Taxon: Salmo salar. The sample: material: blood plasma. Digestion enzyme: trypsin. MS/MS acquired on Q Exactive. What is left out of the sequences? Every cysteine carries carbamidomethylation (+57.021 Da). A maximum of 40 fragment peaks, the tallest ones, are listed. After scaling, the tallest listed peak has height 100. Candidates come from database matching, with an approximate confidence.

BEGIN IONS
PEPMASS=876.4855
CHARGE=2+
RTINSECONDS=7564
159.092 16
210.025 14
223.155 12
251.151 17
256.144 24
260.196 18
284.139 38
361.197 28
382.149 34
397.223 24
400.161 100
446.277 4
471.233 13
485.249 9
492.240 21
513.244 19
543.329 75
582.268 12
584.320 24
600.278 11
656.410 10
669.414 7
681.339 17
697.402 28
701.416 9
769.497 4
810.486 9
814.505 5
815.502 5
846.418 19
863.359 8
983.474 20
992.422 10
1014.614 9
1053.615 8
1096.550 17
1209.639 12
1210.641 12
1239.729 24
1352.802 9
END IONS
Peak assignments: 159.092 -> W immonium, 223.155 -> int(HI-28), 251.151 -> int(HI), 256.144 -> int(PW-28), 260.196 -> y_2, 284.139 -> int(PW), 382.149 -> b_3-18, 397.223 -> int(LPW), 400.161 -> b_3, 446.277 -> y_3, 471.233 -> int(SVFH), 485.249 -> a_4, 492.240 -> b_8^2+, 513.244 -> b_4, 543.329 -> y_4, 582.268 -> b_5-18, 600.278 -> b_5, 656.410 -> y_5, 681.339 -> b_6-18, 769.497 -> y_6, 846.418 -> b_7, 983.474 -> b_8, 1053.615 -> y_8, 1096.550 -> b_9, 1209.639 -> b_10, 1210.641 -> b_10 M+1, 1239.729 -> y_10, 1352.802 -> y_11
Top candidate: DFHISVFHLLPWLK - 0.99
Mass error: +0.3 ppm | Matched intensity: 79% | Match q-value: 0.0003 | Organism: Salmo salar | Observed mass: 1750.956 Da | Residues whose order the peaks leave open: D1-H3, L13-K14